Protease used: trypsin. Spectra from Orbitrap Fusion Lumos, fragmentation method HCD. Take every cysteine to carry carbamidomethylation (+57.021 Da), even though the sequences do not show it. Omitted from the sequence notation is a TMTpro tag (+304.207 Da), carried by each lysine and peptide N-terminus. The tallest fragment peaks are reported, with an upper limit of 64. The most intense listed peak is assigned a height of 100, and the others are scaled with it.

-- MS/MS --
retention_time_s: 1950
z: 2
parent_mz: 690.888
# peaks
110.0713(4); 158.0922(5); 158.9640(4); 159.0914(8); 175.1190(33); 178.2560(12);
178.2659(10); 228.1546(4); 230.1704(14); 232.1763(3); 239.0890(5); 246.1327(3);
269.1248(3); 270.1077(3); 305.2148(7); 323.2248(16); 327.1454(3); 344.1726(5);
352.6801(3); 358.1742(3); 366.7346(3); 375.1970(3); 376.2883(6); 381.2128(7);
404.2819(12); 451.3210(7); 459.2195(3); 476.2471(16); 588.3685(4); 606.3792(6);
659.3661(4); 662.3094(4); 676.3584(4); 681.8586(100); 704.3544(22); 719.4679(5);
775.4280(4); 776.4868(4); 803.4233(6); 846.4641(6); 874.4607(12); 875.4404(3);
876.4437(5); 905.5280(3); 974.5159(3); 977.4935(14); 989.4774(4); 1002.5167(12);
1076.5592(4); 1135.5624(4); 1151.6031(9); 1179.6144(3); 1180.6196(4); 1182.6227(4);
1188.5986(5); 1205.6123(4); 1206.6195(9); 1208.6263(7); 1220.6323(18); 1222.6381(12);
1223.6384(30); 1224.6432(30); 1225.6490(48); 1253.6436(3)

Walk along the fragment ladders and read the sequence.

Precursor record: m/z 690.888 | charge 2+ | neutral mass 1379.761 Da.

We read the y series from the C-terminus, starting from water plus a proton (19.018):
y1 175.1190: +156.1012 = R
y3 375.1970: +200.0780 = maybe A + E; order not shown
y4 476.2471: +101.0501 = T
y? 662.3094: +186.0623 = maybe W, or A + D, or E + G; order not shown
y? 876.4437: +214.1343 = maybe L/I + T; order not shown
y? 977.4935: +101.0498 = T
From the final y ion to the whole peptide (MH+): 403.28 = V with the terminal +304.21

b series from the N-terminal end, starting value H+ (1.007):
b1 404.2819: +403.2746 = V with the terminal +304.21
b3 606.3792: +202.0973 = maybe A + M, or T + T; order not shown
b4 719.4679: +113.0887 = L/I
b5 776.4868: +57.0189 = G
b6 905.5280: +129.0412 = E

Joining the ladders at b 606.3792 and y 876.4437: 101.05 = T

That gives VTTLGET<200.0780>R; these steps do not settle the rest. L = Leu or Ile.

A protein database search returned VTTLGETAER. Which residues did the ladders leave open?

200.0780 = AE (calculated 200.080)
The whole peptide comes to 1379.758 Da, against 1379.761 measured.

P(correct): 0.99
Peak annotations:
y1+: 175.1190
y3+: 375.1970
y4+: 476.2471
y6+: 662.3094
y8+: 876.4437
y9+: 977.4935
b1+: 404.2819
b3+: 606.3792
b4+: 719.4679
b5+: 776.4868
b6+: 905.5280
y1-NH3+: 158.0922
y3-NH3+: 358.1742
y4-NH3+: 459.2195
b3-H2O+: 588.3685
a1+: 376.2883
whole tag: 305.2148